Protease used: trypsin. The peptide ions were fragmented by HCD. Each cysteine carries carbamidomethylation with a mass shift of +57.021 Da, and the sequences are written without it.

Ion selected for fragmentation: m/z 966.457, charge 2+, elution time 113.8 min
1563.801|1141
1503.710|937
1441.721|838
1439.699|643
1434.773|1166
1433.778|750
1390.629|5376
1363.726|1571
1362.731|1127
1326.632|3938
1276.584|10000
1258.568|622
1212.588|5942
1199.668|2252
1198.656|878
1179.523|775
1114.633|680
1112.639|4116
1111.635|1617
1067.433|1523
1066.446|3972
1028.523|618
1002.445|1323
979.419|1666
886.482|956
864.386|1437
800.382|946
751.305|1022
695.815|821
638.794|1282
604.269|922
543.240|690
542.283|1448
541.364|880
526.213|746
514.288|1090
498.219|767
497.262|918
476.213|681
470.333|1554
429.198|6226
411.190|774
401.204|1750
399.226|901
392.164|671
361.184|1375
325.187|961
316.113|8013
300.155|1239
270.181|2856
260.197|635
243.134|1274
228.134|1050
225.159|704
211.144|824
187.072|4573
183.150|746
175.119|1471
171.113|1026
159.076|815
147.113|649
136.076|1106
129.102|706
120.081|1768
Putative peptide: GEELINPISDLM[+15.9949]QDADR
Estimated confidence: 0.99
Not ruled out: none in contention
Modified residues: oxidation on M12; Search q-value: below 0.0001; Residues whose order the peaks leave open: G1-E2, A15-D16
Fragment assignments:
- 159.076: a2
- 175.119: y1
- 183.150: internal PI-CO
- 187.072: b2
- 211.144: internal PI
- 228.134: internal IN
- 243.134: internal EL
- 316.113: b3
- 325.187: internal INP
- 361.184: y3
- 401.204: a4
- 411.190: b4-H2O
- 429.198: b4
- 476.213: y4
- 514.288: a5
- 542.283: b5
- 604.269: y5
- 638.794: y11^2+
- 695.815: y12^2+
- 751.305: y6
- 800.382: y14-NH3^2+
- 864.386: y7
- 979.419: y8
- 1002.445: y9-CH4SO
- 1066.446: y9
- 1179.523: y10
- 1212.588: y11-CH4SO
- 1258.568: y11-H2O
- 1276.584: y11
- 1326.632: y12-CH4SO
- 1390.629: y12
- 1503.710: y13